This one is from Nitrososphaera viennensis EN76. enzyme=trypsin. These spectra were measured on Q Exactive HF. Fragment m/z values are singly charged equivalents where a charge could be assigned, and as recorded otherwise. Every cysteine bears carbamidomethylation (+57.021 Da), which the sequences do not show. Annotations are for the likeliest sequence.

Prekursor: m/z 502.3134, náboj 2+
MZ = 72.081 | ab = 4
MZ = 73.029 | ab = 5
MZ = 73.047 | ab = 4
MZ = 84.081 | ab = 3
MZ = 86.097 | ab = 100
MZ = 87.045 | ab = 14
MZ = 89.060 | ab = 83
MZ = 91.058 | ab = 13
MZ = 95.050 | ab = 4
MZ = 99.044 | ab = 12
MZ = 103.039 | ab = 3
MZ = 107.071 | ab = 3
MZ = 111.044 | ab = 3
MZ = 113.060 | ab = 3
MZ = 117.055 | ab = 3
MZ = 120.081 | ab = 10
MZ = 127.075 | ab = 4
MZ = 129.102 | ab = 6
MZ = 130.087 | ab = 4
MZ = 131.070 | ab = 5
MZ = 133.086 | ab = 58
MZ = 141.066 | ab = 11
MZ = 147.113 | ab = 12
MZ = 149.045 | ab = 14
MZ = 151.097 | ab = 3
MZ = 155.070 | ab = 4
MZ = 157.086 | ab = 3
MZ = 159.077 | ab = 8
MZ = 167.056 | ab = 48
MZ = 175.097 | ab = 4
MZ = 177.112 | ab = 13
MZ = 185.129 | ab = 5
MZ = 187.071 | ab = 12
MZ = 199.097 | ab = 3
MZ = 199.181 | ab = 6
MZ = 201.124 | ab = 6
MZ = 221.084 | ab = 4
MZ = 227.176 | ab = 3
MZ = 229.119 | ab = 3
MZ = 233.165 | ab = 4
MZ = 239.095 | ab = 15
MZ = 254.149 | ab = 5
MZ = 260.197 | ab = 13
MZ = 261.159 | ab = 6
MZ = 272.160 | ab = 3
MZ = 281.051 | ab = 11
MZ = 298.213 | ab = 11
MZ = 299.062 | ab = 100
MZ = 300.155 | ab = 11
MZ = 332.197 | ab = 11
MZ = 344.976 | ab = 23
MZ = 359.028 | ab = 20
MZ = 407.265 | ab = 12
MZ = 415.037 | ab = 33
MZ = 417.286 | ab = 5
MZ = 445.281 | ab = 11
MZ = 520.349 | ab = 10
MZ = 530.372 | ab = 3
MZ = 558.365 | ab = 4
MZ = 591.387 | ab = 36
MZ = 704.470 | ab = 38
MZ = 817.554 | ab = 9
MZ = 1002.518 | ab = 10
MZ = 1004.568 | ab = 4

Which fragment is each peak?
y1 +K at 147.113 | y2 +L at 260.197 | y3 +F at 407.265 | y4 +L at 520.349 | y5 +A at 591.387 | y6 +L at 704.470 | y7 +I at 817.554 | b2 +AD at 187.071 | b3 +I at 300.155 | y1-H2O at 129.102 | y1-NH3 at 130.087 | a2 at 159.077 | a3 at 272.160 | int. ILA at 298.213 | int. ALF at 332.197 | int. LALF at 445.281 | K-NH3 immonium at 84.081 | L/I immonium at 86.097 | F immonium at 120.081

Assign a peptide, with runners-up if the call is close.
ADILALFLK
Estimated confidence: 99%

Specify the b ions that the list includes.
b2 and b3.

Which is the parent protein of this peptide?
ABC uptake transporter, substrate-binding protein (NVIE_024150, A0A060HND3), residues 199 to 207.

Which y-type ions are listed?
y1, y2, y3, y4, y5, y6 and y7.

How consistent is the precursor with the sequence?
Against the calculated m/z of 502.3130, the error is +0.9 ppm.